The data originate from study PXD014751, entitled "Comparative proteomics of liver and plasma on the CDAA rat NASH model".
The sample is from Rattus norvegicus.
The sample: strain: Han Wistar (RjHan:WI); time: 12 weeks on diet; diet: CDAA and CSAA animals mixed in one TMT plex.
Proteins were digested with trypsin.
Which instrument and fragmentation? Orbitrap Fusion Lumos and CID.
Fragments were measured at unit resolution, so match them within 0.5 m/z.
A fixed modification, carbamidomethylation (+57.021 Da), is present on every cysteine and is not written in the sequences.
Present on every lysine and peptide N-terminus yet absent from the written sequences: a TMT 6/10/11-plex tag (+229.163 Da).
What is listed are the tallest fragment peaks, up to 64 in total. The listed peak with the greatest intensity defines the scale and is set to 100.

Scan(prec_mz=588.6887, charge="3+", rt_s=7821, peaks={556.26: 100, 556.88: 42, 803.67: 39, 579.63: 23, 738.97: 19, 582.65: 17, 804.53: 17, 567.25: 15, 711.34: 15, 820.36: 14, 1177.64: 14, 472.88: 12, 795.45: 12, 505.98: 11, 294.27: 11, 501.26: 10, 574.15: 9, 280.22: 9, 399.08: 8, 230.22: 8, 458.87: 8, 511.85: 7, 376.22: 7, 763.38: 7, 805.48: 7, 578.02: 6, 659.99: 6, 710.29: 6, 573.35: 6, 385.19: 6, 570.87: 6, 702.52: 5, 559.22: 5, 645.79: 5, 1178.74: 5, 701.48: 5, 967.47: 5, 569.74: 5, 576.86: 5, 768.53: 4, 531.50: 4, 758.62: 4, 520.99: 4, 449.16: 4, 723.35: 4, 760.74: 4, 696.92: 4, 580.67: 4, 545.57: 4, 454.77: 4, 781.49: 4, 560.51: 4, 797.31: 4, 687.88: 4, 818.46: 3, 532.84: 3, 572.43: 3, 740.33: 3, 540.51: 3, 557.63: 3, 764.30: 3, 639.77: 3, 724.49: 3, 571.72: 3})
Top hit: KPLFGPGYTGIR
Probability: 0.99
Modifications: only the fixed ones | Precursor error: -3.2 ppm | Matched intensity: 24% | Backbone bonds with an ion: 7 of 11 | Protein: Ubiquitin carboxyl-terminal hydrolase (Usp5, A6ILL7) | Protein's organism: Rattus norvegicus | Residues whose order the peaks leave open: P2-L3, P6-Y8, T9-G10
Annotation: b1^2+ at 294.27 | b3^2+ at 399.08 | b4^2+ at 472.88 | b5^2+ at 501.26 | precursor-H2O^3+ at 582.65 | b8^2+ at 659.99 | b10^2+ at 738.97 | y7 at 763.38 | y7 isotope at 764.30 | b11^2+ at 795.45 | y8 at 820.36 | y9 at 967.47 | y11 at 1177.64 | y11 isotope at 1178.74